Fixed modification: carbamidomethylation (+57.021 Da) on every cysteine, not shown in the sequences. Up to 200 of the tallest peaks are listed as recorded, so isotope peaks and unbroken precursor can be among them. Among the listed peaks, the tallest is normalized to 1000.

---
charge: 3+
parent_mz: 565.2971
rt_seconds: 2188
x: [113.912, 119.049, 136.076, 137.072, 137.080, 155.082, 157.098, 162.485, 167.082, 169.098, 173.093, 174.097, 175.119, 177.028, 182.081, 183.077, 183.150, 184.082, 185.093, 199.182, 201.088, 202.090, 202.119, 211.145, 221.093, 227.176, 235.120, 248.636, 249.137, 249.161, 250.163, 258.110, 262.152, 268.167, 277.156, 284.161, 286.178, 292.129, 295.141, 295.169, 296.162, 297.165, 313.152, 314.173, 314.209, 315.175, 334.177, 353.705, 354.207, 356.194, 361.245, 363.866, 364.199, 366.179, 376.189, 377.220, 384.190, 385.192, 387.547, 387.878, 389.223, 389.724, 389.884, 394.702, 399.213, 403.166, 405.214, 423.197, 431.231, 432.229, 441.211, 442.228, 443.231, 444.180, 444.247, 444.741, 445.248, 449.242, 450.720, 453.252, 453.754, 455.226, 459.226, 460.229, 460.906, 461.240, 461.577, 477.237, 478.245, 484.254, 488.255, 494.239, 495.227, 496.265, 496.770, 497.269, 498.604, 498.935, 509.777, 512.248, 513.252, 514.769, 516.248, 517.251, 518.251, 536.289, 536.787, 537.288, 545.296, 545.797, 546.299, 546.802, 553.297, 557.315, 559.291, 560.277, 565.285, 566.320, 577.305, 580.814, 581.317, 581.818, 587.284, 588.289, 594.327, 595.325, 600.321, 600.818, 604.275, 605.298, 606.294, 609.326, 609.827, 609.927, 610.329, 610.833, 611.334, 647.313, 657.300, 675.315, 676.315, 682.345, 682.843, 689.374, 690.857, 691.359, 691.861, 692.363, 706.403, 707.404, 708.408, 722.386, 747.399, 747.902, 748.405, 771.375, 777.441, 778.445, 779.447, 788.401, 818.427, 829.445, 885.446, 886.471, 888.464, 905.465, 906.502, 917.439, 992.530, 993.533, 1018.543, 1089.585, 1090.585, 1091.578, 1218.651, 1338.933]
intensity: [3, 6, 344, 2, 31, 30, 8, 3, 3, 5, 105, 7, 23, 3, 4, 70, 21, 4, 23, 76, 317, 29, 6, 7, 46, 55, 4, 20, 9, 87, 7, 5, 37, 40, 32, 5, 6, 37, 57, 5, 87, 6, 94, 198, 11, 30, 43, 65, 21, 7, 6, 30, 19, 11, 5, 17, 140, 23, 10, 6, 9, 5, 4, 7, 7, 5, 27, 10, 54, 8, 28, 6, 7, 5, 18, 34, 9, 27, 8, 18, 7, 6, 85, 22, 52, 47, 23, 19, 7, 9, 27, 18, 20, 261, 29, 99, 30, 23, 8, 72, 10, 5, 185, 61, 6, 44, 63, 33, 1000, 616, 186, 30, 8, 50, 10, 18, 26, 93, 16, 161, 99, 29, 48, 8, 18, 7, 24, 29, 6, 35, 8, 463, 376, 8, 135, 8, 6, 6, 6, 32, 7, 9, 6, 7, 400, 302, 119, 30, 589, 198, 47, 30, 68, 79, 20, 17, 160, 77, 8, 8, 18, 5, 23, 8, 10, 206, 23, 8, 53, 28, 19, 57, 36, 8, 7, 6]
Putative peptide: Q(+0.98)ALYGAPSQAPLPHSR 99%
Modifications: deamidation on Q1
Formula: C75H116N22O23
Measured neutral mass: 1692.869 Da
Residues whose order the peaks leave open: Q1-A2, P11-L12
Annotated peaks: 136.076 -> imm Y | 137.080 -> imm Y isotope | 157.098 -> internal-PS-CO | 167.082 -> internal-PS-H2O | 169.098 -> internal-AP | 173.093 -> a(2) | 174.097 -> a(2) isotope | 175.119 -> y(1) | 183.077 -> b(2)-H2O | 183.150 -> internal-PL-CO | 184.082 -> b(2)-H2O isotope | 185.093 -> internal-PS | 201.088 -> b(2) | 202.090 -> b(2) isotope | 211.145 -> internal-PL | 221.093 -> internal-YG | 235.120 -> internal-PH | 248.636 -> y(4)++ | 249.137 -> y(4)++ isotope | 249.161 -> internal-LY-CO | 250.163 -> internal-LY-CO isotope | 262.152 -> y(2) | 277.156 -> internal-LY | 286.178 -> a(3) | 292.129 -> internal-YGA | 295.141 -> internal-PSQ-H2O | 296.162 -> b(3)-H2O | 297.165 -> b(3)-H2O isotope | 313.152 -> internal-PSQ | 314.173 -> b(3) | 315.175 -> b(3) isotope | 334.177 -> internal-LYG | 353.705 -> y(6)++ | 354.207 -> y(6)++ isotope | 384.190 -> internal-APSQ | 385.192 -> internal-APSQ isotope | 389.223 -> y(7)++ | 389.724 -> y(7)++ isotope | 399.213 -> y(3) | 405.214 -> internal-ALYG | 444.247 -> y(8)-H2O++ | 444.741 -> y(8)-NH3++ | 449.242 -> a(4) | 453.252 -> y(8)++ | 453.754 -> y(8)++ isotope | 459.226 -> b(4)-H2O | 460.229 -> b(4)-H2O isotope | 460.906 -> y(13)+++ | 461.240 -> y(13)+++ isotope | 461.577 -> y(13)+++ 2nd isotope | 477.237 -> b(4) | 478.245 -> b(4) isotope | 488.255 -> y(9)-NH3++ | 496.265 -> y(4) | 497.269 -> y(4) isotope | 498.604 -> y(14)+++ | 498.935 -> y(14)+++ isotope | 516.248 -> b(5)-H2O | 517.251 -> b(5)-H2O isotope | 518.251 -> b(5)-H2O 2nd isotope | 536.289 -> y(10)-H2O++ | 536.787 -> y(10)-NH3++ | 537.288 -> y(10)-NH3++ isotope | 545.296 -> y(10)++ | 545.797 -> y(10)++ isotope | 546.299 -> y(10)++ 2nd isotope | 546.802 -> y(10)++ 3rd isotope | 559.291 -> precursor-H2O+++ | 577.305 -> a(6) | 580.814 -> y(11)++ | 581.317 -> y(11)++ isotope | 581.818 -> y(11)++ 2nd isotope | 587.284 -> b(6)-H2O | 588.289 -> b(6)-H2O isotope | 594.327 -> internal-PSQAPL | 600.321 -> y(12)-H2O++ | 600.818 -> y(12)-NH3++ | 605.298 -> b(6) | 609.326 -> y(12)++ | 609.827 -> y(12)++ isotope | 610.329 -> y(12)++ 2nd isotope | 610.833 -> y(12)++ 3rd isotope | 682.345 -> y(13)-NH3++ | 682.843 -> y(13)-NH3++ isotope | 689.374 -> y(6)-NH3 | 690.857 -> y(13)++ | 691.359 -> y(13)++ isotope | 691.861 -> y(13)++ 2nd isotope | 692.363 -> y(13)++ 3rd isotope | 706.403 -> y(6) | 707.404 -> y(6) isotope | 708.408 -> y(6) 2nd isotope | 747.399 -> y(14)++ | 747.902 -> y(14)++ isotope | 748.405 -> y(14)++ 2nd isotope | 771.375 -> b(8)-H2O | 777.441 -> y(7) | 778.445 -> y(7) isotope | 779.447 -> y(7) 2nd isotope | 888.464 -> y(8)-NH3 | 917.439 -> b(9) | 992.530 -> y(9) | 993.533 -> y(9) isotope | 1089.585 -> y(10) | 1090.585 -> y(10) isotope | 1091.578 -> y(10) 2nd isotope

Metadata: The sample was sourced from Homo sapiens. Acquired with HCD fragmentation.